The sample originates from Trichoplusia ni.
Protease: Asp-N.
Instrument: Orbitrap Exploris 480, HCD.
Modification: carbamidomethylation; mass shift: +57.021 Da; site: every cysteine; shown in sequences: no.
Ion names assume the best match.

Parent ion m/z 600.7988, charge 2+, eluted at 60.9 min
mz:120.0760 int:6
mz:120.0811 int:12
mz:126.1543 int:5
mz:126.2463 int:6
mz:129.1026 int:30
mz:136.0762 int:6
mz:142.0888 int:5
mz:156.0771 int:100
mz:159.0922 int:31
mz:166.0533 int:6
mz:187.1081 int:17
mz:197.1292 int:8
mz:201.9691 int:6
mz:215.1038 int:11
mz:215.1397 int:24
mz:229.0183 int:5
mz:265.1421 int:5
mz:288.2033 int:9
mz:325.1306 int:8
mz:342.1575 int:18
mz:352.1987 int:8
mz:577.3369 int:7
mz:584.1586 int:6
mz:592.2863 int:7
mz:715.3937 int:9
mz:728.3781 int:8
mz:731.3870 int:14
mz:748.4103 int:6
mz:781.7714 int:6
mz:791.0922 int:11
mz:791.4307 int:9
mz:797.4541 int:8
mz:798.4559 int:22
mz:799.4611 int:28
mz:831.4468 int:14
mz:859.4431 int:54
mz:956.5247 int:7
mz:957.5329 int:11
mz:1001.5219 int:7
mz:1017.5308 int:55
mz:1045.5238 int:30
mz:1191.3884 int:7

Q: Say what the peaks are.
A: imm. F at 120.0811, y1 at 156.0771, imm. W at 159.0922, a2 at 187.1081, b2 at 215.1038, y2 at 342.1575, precursor-NH3(2+) at 592.2863, b6 at 731.3870, a7 at 831.4468, b7 at 859.4431, a8 at 1017.5308, b8 at 1045.5238

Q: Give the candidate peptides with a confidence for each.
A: DVVRNFQWH, confident

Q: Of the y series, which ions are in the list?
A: y1 and y2.

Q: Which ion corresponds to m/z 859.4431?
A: For m/z 859.4431, the assignment is b7: the first 7 residues (DVVRNFQ), charge 1+.

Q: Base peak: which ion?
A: The peak at m/z 156.0771 comes from y1, that is, the last residue (H), charge 1+.

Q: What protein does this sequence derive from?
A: Longitudinals lacking protein-like isoform X1 (LOC113498135, A0A7E5VZW9), residues 224 to 232.